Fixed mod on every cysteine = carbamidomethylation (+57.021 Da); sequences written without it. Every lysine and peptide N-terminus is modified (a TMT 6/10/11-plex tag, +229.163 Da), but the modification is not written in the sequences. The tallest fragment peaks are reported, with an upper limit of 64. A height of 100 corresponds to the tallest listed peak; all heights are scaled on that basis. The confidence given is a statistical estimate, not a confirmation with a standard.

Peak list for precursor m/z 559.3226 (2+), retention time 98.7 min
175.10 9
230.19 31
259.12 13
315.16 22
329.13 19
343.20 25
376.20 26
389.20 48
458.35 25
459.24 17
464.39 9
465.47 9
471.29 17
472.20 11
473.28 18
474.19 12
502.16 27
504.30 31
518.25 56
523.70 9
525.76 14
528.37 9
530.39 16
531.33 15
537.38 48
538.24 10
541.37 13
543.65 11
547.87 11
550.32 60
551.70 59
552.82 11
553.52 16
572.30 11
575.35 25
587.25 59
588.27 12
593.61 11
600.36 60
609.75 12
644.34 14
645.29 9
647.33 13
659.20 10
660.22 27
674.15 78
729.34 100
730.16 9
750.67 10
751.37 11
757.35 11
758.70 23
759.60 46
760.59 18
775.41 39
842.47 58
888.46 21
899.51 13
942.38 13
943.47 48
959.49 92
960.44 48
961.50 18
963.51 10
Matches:
#1 IQEEITR	65%
#2 IQEELTR	20%
#3 LQEELTR	10%
I/L variants: identical fragment masses.
Measured neutral mass: 1116.631 Da
Marked peaks for the first candidate: 175.10 (y1), 389.20 (y3), 518.25 (y4), 647.33 (y5), 775.41 (y6), 343.20 (b1), 471.29 (b2), 600.36 (b3), 729.34 (b4), 842.47 (b5), 943.47 (b6), 259.12 (y2-NH3), 757.35 (y6-H2O), 572.30 (a3), 315.16 (a1 or y5-H2O(2+)), 550.32 (p-H2O(2+)), 730.16 (b4 iso1)

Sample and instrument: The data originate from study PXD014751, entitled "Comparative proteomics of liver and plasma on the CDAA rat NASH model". Source organism: Rattus norvegicus. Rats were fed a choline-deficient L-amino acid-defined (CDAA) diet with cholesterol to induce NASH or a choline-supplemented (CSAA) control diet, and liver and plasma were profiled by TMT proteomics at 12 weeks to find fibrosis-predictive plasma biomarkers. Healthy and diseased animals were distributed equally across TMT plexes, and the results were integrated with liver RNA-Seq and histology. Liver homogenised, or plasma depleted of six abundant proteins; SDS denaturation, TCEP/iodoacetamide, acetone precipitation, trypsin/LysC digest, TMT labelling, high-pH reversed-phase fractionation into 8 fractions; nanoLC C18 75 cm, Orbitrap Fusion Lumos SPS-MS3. Conditions of this sample: strain: Han Wistar (RjHan:WI); time: 12 weeks on diet; diet: CDAA and CSAA animals mixed in one TMT plex. The peptides come from proteins digested with trypsin. Instrument and fragmentation method: Orbitrap Fusion Lumos, CID. MS2 resolution: low (0.5 m/z tolerance).